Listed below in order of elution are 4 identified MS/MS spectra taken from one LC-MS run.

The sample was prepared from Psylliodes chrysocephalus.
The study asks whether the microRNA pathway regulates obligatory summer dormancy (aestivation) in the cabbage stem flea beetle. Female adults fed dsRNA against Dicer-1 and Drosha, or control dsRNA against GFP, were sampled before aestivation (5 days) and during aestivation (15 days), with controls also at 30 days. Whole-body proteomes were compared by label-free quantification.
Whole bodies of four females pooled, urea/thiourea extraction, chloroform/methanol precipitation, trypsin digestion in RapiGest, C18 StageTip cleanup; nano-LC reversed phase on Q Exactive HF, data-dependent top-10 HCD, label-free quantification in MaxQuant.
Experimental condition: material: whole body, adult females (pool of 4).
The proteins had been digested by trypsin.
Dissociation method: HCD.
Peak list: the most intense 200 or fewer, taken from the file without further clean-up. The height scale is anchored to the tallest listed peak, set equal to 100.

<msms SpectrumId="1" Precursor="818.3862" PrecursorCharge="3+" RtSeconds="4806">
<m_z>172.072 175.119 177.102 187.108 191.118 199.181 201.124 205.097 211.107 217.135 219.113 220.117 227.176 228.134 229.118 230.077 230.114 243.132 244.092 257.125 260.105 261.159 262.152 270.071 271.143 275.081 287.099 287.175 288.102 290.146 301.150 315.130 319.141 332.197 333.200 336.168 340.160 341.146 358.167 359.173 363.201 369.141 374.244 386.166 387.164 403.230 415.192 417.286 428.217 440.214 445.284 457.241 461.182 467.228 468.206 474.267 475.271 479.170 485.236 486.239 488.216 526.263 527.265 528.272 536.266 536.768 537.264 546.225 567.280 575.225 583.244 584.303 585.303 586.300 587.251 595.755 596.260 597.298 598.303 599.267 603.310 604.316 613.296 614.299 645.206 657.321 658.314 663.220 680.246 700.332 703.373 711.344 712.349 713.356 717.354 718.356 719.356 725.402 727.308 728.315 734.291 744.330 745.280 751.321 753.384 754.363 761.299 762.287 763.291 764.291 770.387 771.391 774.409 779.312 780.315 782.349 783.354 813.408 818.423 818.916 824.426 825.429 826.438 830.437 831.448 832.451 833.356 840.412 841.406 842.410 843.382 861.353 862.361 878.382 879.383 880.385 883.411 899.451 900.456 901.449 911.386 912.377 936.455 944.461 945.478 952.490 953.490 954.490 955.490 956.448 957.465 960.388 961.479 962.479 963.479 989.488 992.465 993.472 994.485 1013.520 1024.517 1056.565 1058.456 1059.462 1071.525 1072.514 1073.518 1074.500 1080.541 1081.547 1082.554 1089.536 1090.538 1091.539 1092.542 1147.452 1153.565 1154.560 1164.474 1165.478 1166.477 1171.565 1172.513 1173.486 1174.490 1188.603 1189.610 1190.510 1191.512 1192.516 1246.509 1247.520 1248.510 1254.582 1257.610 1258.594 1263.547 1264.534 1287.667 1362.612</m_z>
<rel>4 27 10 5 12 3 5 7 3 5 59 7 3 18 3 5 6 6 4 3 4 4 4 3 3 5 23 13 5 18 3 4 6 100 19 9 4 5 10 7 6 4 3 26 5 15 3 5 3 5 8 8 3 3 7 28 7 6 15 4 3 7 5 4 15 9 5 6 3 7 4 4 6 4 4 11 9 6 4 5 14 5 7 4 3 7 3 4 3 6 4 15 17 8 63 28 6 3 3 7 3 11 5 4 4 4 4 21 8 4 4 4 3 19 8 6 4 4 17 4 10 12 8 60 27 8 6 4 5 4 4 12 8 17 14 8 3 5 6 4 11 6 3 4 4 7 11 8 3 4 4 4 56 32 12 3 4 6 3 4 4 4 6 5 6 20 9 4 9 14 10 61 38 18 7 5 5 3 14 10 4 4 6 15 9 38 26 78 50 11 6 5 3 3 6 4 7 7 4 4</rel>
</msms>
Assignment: GFNC(cam)SNVVGNDVVQMLNEAIDR at M+2
Confidence in the match: confident, 99%
PTMs: carbamidomethylation on C4
Explained peaks: 175.119 = y1+, 290.146 = y2+, 403.230 = y3+, 474.267 = y4+, 603.310 = y5+, 717.354 = y6+, 830.437 = y7+, 961.479 = y8+, 1089.536 = y9+, 1188.603 = y10+, 1287.667 = y11+, 205.097 = b2+, 319.141 = b3+, 479.170 = b4+, 680.246 = b6+, 779.312 = b7+, 878.382 = b8+, 1164.474 = b11+, 1263.547 = b12+, 1362.612 = b13+, 457.241 = y4-NH3+, 585.303 = y5-H2O+, 700.332 = y6-NH3+, 813.408 = y7-NH3+, 1071.525 = y9-H2O+, 1072.514 = y9-NH3+, 536.266 = y9-H2O++, 663.220 = b6-NH3+, 761.299 = b7-H2O+, 762.287 = b7-NH3+, 861.353 = b8-NH3+, 1147.452 = b11-NH3+, 1246.509 = b12-NH3+, 177.102 = a2+, 751.321 = a7+, 172.072 = int GN, 201.124 = int ID-CO, 228.134 = int VQ, 229.118 = int ID, 230.077 = int ND, 244.092 = int NE, 260.105 = int QM, 275.081 = int NC(cam), 287.099 = int GND, 301.150 = int SNV, 315.130 = int NEA, 359.173 = int VQM, 386.166 = int VGND, 428.217 = int NDVV, 461.182 = int C(cam)SNV, 488.216 = int MLNE, 288.102 = int GND isotope, 475.271 = y4+ isotope, 536.768 = y9-H2O++ isotope, 604.316 = y5+ isotope, 718.356 = y6+ isotope, 719.356 = y6+ 2nd isotope, 763.291 = b7-NH3+ isotope, 764.291 = b7-NH3+ 2nd isotope, 780.315 = b7+ isotope, 862.361 = b8-NH3+ isotope, 879.383 = b8+ isotope, 880.385 = b8+ 2nd isotope, 962.479 = y8+ isotope, 963.479 = y8+ 2nd isotope, 1073.518 = y9-NH3+ isotope, 1090.538 = y9+ isotope, 1091.539 = y9+ 2nd isotope, 1092.542 = y9+ 3rd isotope, 1165.478 = b11+ isotope, 1166.477 = b11+ 2nd isotope, 1189.610 = y10+ isotope, 1247.520 = b12-NH3+ isotope

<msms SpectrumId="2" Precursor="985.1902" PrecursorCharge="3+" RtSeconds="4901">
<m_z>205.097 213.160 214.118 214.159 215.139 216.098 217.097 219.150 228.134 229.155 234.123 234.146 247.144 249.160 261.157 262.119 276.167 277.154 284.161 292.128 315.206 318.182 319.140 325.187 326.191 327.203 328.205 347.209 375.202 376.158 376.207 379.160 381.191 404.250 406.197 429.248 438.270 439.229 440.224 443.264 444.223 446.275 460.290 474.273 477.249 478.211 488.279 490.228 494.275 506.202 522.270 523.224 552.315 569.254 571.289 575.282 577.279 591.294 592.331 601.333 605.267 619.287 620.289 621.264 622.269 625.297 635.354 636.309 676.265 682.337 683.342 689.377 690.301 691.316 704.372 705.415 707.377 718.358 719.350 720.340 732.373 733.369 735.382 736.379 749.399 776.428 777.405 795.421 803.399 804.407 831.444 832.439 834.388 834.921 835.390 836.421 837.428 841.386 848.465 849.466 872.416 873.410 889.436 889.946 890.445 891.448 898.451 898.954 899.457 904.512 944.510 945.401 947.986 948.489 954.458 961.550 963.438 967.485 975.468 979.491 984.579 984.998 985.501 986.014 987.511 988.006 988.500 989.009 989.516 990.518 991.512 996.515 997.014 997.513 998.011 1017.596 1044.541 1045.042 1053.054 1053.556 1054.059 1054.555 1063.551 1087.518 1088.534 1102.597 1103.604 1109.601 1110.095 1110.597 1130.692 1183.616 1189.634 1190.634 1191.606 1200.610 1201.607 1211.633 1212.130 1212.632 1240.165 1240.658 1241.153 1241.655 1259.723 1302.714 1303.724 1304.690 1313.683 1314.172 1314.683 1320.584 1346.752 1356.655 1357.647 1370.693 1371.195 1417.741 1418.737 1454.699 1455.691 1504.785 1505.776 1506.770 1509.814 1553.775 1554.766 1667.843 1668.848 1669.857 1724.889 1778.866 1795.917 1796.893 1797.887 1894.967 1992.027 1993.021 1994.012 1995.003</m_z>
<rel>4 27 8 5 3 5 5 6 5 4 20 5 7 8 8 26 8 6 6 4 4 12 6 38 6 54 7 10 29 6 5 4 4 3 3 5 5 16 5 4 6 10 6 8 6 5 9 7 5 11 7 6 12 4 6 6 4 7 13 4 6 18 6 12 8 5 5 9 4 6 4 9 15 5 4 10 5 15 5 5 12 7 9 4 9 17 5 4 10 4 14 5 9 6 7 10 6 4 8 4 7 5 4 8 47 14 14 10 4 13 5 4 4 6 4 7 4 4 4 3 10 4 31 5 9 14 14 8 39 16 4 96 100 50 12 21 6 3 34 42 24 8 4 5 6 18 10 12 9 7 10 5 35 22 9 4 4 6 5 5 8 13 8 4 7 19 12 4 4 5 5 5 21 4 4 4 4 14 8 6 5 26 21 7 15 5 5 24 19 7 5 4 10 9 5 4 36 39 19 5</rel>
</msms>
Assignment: IVNFGGFLLPVQYSDLSIVNSHLYTR at M+1
Confidence in the match: confident, 99%
PTMs: none
Explained peaks: 276.167 = y2+, 439.229 = y3+, 552.315 = y4+, 689.377 = y5+, 890.445 = y7+, 989.516 = y8+, 1102.597 = y9+, 1189.634 = y10+, 1302.714 = y11+, 1417.741 = y12+, 1504.785 = y13+, 1667.843 = y14+, 1795.917 = y15+, 898.451 = y15++, 1894.967 = y16+, 947.986 = y16++, 1992.027 = y17+, 996.515 = y17++, 1053.054 = y18++, 1109.601 = y19++, 1211.633 = y21++, 1240.165 = y22++, 1313.683 = y23++, 1370.693 = y24++, 213.160 = b2+, 327.203 = b3+, 474.273 = b4+, 735.382 = b7+, 848.465 = b8+, 961.550 = b9+, 1778.866 = y15-NH3+, 889.436 = y15-H2O++, 889.946 = y15-NH3++, 987.511 = y17-H2O++, 988.006 = y17-NH3++, 1044.541 = y18-NH3++, 1304.690 = y23-H2O++, 571.289 = b6-NH3+, 718.358 = b7-NH3+, 831.444 = b8-NH3+, 944.510 = b9-NH3+, 446.275 = a4+, 205.097 = int FG, 214.118 = int VN, 228.134 = int VQ, 234.123 = int NF-CO, 249.160 = int LY-CO, 262.119 = int NF, 277.154 = int LY, 292.128 = int QY, 318.182 = int GFL, 319.140 = int NFG, 325.187 = int PVQ, 375.202 = int GGFL, 379.160 = int QYS, 438.270 = int LPVQ, 575.282 = int PVQYS, 326.191 = int PVQ isotope, 328.205 = b3+ isotope, 376.207 = int GGFL isotope, 736.379 = b7+ isotope, 849.466 = b8+ isotope, 891.448 = y7+ isotope, 898.954 = y15++ isotope, 899.457 = y15++ 2nd isotope, 948.489 = y16++ isotope, 988.500 = y17-NH3++ isotope, 989.009 = y17-NH3++ 2nd isotope, 990.518 = y8+ isotope, 991.512 = y8+ 2nd isotope, 997.014 = y17++ isotope, 997.513 = y17++ 2nd isotope, 998.011 = y17++ 3rd isotope, 1045.042 = y18-NH3++ isotope, 1053.556 = y18++ isotope, 1054.059 = y18++ 2nd isotope, 1054.555 = y18++ 3rd isotope, 1103.604 = y9+ isotope, 1110.095 = y19++ isotope, 1110.597 = y19++ 2nd isotope, 1190.634 = y10+ isotope, 1212.130 = y21++ isotope, 1212.632 = y21++ 2nd isotope, 1240.658 = y22++ isotope, 1241.153 = y22++ 2nd isotope, 1241.655 = y22++ 3rd isotope, 1303.724 = y11+ isotope, 1371.195 = y24++ isotope, 1418.737 = y12+ isotope, 1505.776 = y13+ isotope, 1506.770 = y13+ 2nd isotope, 1668.848 = y14+ isotope, 1669.857 = y14+ 2nd isotope, 1993.021 = y17+ isotope, 1994.012 = y17+ 2nd isotope, 1995.003 = y17+ 3rd isotope

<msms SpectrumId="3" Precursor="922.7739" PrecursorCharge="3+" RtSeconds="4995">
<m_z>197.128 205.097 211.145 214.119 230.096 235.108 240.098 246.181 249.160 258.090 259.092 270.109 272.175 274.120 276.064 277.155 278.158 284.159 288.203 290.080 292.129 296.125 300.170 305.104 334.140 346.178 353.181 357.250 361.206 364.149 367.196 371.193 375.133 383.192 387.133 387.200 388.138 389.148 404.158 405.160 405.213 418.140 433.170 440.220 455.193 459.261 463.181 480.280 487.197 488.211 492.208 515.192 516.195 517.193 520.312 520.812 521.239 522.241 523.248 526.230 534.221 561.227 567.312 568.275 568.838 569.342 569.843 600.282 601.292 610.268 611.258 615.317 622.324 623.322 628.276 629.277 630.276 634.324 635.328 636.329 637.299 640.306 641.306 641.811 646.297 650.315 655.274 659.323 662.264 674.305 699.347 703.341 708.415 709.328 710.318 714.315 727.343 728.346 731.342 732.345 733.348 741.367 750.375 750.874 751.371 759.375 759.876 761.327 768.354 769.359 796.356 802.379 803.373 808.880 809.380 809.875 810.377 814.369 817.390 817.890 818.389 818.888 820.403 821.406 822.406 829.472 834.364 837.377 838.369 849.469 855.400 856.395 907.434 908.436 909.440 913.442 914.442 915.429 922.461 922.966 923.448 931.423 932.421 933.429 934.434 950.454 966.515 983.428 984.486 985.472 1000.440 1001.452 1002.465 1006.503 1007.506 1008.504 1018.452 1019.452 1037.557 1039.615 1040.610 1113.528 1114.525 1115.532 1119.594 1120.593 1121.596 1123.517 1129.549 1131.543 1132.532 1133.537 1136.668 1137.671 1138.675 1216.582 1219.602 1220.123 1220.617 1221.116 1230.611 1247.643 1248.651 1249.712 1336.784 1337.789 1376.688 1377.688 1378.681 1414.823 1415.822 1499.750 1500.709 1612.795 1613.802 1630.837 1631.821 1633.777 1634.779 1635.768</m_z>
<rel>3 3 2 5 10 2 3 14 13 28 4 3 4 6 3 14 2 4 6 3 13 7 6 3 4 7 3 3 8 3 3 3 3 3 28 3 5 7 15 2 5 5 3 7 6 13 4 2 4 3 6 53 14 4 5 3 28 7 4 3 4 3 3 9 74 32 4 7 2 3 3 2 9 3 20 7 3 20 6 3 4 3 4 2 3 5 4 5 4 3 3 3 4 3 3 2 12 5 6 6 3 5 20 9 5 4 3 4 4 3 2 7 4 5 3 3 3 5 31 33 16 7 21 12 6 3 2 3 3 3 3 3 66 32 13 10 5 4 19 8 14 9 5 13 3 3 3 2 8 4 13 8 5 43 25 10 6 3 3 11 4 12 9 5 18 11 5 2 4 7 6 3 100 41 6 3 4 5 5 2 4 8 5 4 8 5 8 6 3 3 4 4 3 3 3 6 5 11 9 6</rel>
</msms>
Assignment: YLYQYAESIPC(cam)EQLVSWLC(cam)DVK at M+2
Confidence in the match: confident, 99%
PTMs: carbamidomethylation on C11 and carbamidomethylation on C19
Explained peaks: 246.181 = y2+, 361.206 = y3+, 521.239 = y4+, 634.324 = y5+, 820.403 = y6+, 907.434 = y7+, 1006.503 = y8+, 1119.594 = y9+, 1247.643 = y10+, 1376.688 = y11+, 1633.777 = y13+, 817.390 = y13++, 277.155 = b2+, 440.220 = b3+, 568.275 = b4+, 731.342 = b5+, 802.379 = b6+, 931.423 = b7+, 1018.452 = b8+, 1131.543 = b9+, 1230.611 = y10-NH3+, 615.317 = y10-H2O++, 808.880 = y13-NH3++, 714.315 = b5-NH3+, 1000.440 = b8-H2O+, 1113.528 = b9-H2O+, 249.160 = a2+, 703.341 = a5+, 353.181 = int EQL-H2O, 364.149 = int YAE, 371.193 = int EQL, 375.133 = int C(cam)DV, 387.133 = int PC(cam)E, 387.200 = int SWL, 389.148 = int LC(cam)D, 405.213 = int LYQ, 418.140 = int C(cam)EQ, 455.193 = int YQY, 492.208 = int QYAE, 515.192 = int PC(cam)EQ, 526.230 = int YQYA, 628.276 = int PC(cam)EQL, 727.343 = int PC(cam)EQLV, 278.158 = b2+ isotope, 388.138 = int PC(cam)E isotope, 516.195 = int PC(cam)EQ isotope, 522.241 = y4+ isotope, 523.248 = y4+ 2nd isotope, 629.277 = int PC(cam)EQL isotope, 630.276 = int PC(cam)EQL 2nd isotope, 635.328 = y5+ isotope, 636.329 = y5+ 2nd isotope, 728.346 = int PC(cam)EQLV isotope, 732.345 = b5+ isotope, 733.348 = b5+ 2nd isotope, 809.380 = y13-NH3++ isotope, 809.875 = y13-NH3++ 2nd isotope, 810.377 = y13-NH3++ 3rd isotope, 817.890 = y13++ isotope, 818.389 = y13++ 2nd isotope, 818.888 = y13++ 3rd isotope, 821.406 = y6+ isotope, 822.406 = y6+ 2nd isotope, 908.436 = y7+ isotope, 909.440 = y7+ 2nd isotope, 932.421 = b7+ isotope, 933.429 = b7+ 2nd isotope, 934.434 = b7+ 3rd isotope, 1007.506 = y8+ isotope, 1008.504 = y8+ 2nd isotope, 1019.452 = b8+ isotope, 1114.525 = b9-H2O+ isotope, 1115.532 = b9-H2O+ 2nd isotope, 1120.593 = y9+ isotope, 1121.596 = y9+ 2nd isotope, 1248.651 = y10+ isotope, 1377.688 = y11+ isotope, 1378.681 = y11+ 2nd isotope, 1634.779 = y13+ isotope

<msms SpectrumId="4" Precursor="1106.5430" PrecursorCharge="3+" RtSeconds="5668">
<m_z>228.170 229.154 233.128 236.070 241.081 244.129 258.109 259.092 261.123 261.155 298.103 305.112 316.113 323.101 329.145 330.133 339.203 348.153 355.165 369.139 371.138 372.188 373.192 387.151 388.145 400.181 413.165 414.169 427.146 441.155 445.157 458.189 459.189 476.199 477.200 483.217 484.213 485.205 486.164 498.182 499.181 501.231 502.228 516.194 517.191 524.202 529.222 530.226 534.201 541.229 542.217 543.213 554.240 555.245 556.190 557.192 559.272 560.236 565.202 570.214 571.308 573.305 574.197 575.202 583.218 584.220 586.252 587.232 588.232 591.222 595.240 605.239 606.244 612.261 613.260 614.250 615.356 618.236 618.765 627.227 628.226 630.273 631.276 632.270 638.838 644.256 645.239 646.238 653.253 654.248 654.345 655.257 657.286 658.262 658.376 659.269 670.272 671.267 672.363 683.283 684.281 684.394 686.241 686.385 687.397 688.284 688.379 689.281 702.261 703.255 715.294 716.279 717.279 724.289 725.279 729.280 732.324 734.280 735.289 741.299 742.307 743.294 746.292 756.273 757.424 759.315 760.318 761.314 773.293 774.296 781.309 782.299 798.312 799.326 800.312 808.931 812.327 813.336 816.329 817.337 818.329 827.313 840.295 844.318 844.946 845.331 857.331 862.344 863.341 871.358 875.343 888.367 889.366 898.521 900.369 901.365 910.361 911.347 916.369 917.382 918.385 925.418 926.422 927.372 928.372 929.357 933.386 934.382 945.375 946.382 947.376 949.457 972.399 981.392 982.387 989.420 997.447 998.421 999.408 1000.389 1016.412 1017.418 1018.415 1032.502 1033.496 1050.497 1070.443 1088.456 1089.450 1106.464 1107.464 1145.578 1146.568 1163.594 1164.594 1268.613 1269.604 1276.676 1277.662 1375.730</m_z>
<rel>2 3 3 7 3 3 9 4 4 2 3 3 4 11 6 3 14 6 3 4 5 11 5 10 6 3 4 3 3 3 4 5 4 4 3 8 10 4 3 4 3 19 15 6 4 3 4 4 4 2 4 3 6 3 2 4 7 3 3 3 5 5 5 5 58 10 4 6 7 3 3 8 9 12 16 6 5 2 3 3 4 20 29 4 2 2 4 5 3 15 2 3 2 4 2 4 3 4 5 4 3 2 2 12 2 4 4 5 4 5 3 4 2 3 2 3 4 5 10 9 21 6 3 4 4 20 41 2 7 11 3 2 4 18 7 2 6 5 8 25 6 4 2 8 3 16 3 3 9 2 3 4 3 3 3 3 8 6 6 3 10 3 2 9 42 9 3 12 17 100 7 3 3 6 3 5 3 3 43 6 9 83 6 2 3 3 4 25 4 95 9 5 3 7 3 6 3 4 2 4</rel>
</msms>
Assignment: LTDTGAINYTIIVSATASDAAPLQYLAPYSGC(cam)
Confidence in the match: probable, 90%
PTMs: carbamidomethylation on C32
Precursor error: -3.1 ppm
Peptide ends: one end was not made by the enzyme
Explained peaks: 236.070 = y2+, 323.101 = y3+, 486.164 = y4+, 583.218 = y5+, 559.272 = b6+, 672.363 = b7+, 949.457 = b9+, 1163.594 = b11+, 1276.676 = b12+, 565.202 = y5-H2O+, 654.345 = b7-H2O+, 1032.502 = b10-H2O+, 1145.578 = b11-H2O+, 1146.568 = b11-NH3+, 584.220 = y5+ isotope, 1033.496 = b10-H2O+ isotope, 1164.594 = b11+ isotope